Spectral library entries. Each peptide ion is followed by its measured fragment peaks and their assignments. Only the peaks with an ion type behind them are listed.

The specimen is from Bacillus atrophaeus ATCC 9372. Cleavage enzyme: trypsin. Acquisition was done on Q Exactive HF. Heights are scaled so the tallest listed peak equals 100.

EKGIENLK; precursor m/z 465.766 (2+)
84.081 ... 34 = imm. K-NH3
86.097 ... 23 = imm. L/I
102.055 ... 10 = a1
129.102 ... 100 = y1-H2O
130.086 ... 7 = y1-NH3
147.113 ... 22 = y1
240.133 ... 35 = b2-H2O
260.194 ... 8 = y2
374.240 ... 13 = y3
401.246 ... 12 = y7^2+
410.240 ... 7 = b4-H2O
456.759 ... 39 = precursor-H2O^2+
485.272 ... 9 = y4-H2O
503.281 ... 20 = y4
673.387 ... 51 = y6
Reliability: confident